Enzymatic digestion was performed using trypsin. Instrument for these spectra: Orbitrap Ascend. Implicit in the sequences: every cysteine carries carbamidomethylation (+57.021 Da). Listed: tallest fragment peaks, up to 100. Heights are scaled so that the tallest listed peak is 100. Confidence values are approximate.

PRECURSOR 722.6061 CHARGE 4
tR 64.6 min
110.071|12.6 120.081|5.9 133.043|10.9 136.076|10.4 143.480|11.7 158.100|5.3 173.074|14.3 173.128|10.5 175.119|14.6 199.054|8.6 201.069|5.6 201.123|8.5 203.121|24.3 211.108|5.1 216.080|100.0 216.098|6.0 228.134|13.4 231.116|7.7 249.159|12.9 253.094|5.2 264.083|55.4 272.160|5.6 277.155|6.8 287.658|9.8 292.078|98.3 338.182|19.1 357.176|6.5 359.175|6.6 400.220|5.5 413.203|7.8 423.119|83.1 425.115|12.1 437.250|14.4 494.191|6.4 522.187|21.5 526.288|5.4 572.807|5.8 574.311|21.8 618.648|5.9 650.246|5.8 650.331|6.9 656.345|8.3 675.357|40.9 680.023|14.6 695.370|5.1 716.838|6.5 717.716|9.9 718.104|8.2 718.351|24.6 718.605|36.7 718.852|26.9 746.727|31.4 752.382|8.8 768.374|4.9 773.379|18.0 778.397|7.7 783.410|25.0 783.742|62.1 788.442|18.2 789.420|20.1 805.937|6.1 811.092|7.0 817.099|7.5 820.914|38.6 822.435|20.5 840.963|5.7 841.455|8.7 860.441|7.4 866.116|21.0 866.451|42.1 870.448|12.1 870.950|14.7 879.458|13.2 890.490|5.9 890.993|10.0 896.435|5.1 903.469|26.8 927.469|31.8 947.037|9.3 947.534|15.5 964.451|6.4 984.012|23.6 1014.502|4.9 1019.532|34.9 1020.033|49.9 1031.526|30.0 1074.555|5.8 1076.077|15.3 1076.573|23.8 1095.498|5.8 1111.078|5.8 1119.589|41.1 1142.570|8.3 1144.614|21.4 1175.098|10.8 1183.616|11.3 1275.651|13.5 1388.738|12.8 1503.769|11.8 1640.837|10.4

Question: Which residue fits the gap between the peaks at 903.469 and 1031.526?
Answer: The interval measures 128.057 and matches glutamine (Q), residue mass 128.059.

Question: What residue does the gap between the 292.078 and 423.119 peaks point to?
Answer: Spacing 131.041 -> methionine (M), residue mass 131.040.

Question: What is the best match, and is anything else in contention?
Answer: CMMVQSLAINVHDLMLQDITHVYR
Est. probability: 0.99

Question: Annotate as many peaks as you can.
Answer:
- y_1, 175.119
- y_2, 338.182
- y_3, 437.250
- y_4, 574.311
- y_4(2+), 287.658
- y_5, 675.357
- y_6, 788.442
- y_7, 903.469
- y_8, 1031.526
- y_9, 1144.614
- y_9(2+), 572.807
- y_10, 1275.651
- y_11, 1388.738
- y_12, 1503.769
- y_12(2+), 752.382
- y_13(2+), 820.914
- y_14(2+), 870.448
- y_15(2+), 927.469
- y_15(3+), 618.648
- y_16(2+), 984.012
- y_16(3+), 656.345
- y_17(2+), 1019.532
- y_17(3+), 680.023
- y_18(2+), 1076.077
- y_18(3+), 717.716
- y_19(2+), 1119.589
- y_19(3+), 746.727
- y_20(2+), 1183.616
- y_20(3+), 789.420
- y_21(3+), 822.435
- y_22(3+), 866.116
- b_2, 292.078
- b_3, 423.119
- b_4, 522.187
- b_5, 650.246
- y_8-NH3, 1014.502
- y_19-NH3(2+), 1111.078
- y_20-NH3(2+), 1175.098
- a_1, 133.043
- a_2, 264.083
- a_4, 494.191
- prec-H2O(4+), 718.104
- prec-NH3(4+), 718.351
- int SL-CO, 173.128
- int SL, 201.123
- int MV-CO, 203.121
- int QS, 216.098
- int VQ, 228.134
- int MV, 231.116
- int HD, 253.094
- int SLA, 272.160
- int LQD, 357.176
- int MVQ, 359.175
- int QSLA, 400.220
- imm. H, 110.071
- imm. Y, 136.076
- prec-NH3(4+) iso1, 718.605
- prec-NH3(4+) iso2, 718.852
- y_22(3+) iso1, 866.451
- y_14(2+) iso1, 870.950
- y_17(2+) iso1, 1020.033
- y_18(2+) iso1, 1076.573

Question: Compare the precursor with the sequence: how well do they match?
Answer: We calculate m/z 722.6076, so the error is -2.1 ppm.

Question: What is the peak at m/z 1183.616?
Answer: m/z 1183.616 is identified as y_20(2+), representing the last 20 residues (QSLAINVHDLMLQDITHVYR), charge 2+.